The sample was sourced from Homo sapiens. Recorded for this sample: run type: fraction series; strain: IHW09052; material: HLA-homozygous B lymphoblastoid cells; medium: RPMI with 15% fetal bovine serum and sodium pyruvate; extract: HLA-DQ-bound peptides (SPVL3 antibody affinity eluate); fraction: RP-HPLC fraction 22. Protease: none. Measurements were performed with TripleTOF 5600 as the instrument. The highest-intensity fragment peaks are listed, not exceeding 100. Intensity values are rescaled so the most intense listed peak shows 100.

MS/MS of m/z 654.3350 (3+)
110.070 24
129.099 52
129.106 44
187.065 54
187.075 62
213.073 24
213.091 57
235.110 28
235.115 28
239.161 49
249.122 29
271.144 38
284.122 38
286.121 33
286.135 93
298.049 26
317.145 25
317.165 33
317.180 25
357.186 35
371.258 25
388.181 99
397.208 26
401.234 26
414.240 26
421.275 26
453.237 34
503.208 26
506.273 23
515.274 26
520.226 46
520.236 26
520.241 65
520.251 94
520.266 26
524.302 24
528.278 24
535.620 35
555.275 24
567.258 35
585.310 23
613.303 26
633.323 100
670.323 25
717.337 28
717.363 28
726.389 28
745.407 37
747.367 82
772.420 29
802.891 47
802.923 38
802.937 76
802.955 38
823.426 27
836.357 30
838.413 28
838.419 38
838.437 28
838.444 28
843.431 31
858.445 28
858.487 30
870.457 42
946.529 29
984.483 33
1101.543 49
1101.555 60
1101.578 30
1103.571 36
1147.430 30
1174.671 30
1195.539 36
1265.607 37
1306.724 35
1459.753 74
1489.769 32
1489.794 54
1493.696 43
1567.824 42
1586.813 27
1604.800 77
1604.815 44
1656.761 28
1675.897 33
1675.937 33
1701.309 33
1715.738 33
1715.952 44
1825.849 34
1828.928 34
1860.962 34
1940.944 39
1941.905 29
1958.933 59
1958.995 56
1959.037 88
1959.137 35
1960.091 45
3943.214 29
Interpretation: GEVAPDAKSFVLNLGKDSN - probable, 90%
Modifications: none
Formula: C85H137N23O30
Calculated monoisotopic mass: 1959.9902 Da
Error: -3.6 ppm
Matched intensity: 20%
Cleavages seen: 8 of 18
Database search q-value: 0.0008
Source protein: Galectin-1 (LGALS1, P09382)
Location: 22-40
Peak annotations: y5 (520.236), y6 (633.323), y6 2+ (317.165), y7 (747.367), y15 (1604.815), y15 2+ (802.923), y16 (1675.897), y16 2+ (838.437), b2 (187.075), b3 (286.135), b11 (1101.555), b18 (1828.928), y5-NH3 (503.208), y8-NH3 (843.431), y14-H2O (1489.769), y15-H2O (1586.813), b10-H2O (984.483)